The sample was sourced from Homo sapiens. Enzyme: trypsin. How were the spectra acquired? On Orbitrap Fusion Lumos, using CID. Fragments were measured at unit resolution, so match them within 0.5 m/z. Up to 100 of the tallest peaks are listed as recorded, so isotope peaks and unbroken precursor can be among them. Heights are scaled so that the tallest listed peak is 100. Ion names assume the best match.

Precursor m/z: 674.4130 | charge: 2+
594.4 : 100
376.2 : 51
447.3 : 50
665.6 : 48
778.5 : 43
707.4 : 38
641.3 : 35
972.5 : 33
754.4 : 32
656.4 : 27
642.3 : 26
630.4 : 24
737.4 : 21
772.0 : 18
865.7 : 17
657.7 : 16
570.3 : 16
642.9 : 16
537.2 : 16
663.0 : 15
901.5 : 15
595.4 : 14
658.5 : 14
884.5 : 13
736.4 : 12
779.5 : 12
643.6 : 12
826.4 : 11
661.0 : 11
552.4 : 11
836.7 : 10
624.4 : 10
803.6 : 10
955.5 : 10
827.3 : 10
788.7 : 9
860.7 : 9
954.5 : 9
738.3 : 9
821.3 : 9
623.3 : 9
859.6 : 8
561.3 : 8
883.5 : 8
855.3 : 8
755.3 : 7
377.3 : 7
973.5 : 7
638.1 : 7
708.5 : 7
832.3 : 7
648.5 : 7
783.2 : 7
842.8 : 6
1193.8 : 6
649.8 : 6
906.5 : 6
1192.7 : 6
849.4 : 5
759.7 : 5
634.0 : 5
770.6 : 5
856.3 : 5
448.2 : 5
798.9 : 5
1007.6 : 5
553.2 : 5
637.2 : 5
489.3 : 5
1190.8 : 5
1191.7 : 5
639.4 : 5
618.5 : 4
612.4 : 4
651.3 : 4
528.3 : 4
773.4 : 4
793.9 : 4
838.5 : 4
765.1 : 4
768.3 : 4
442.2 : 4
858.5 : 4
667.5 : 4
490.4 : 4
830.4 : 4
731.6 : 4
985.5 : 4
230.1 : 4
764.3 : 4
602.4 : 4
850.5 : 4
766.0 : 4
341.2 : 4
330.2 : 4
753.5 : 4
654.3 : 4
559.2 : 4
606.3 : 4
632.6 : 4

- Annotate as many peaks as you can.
  376.2 -> y1 +K(tmt) | 447.3 -> y2 +A | 594.4 -> y3 +F | 707.4 -> y4 +I | 778.5 -> y5 +A | 906.5 -> y6 +Q | 1007.6 -> y7 +T | 561.3 -> y8^2+ +N | 341.2 -> b3 +LIN | 442.2 -> b4 +T | 570.3 -> b5 +Q | 641.3 -> b6 +A | 754.4 -> b7 +I | 901.5 -> b8 +F | 972.5 -> b9 +A | 623.3 -> b6-18 | 624.4 -> b6-17 | 736.4 -> b7-18 | 737.4 -> b7-17 | 883.5 -> b8-18 | 884.5 -> b8-17 | 954.5 -> b9-18 | 955.5 -> b9-17 | 552.4 -> y8-18^2+ or b5-18 | 665.6 -> precursor-18^2+ | 377.3 -> y1 iso1 | 448.2 -> y2 iso1 | 595.4 -> y3 iso1 | 708.5 -> y4 iso1 | 738.3 -> b7-17 iso1 | 755.3 -> b7 iso1 | 779.5 -> y5 iso1 | 973.5 -> b9 iso1

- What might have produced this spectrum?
  1. LINTQAIFAK(tmt) (confidence 99%)

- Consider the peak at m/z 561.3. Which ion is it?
  Peak at m/z 561.3, assigned y8^2+: the last 8 residues (NTQAIFAK), charge 2+.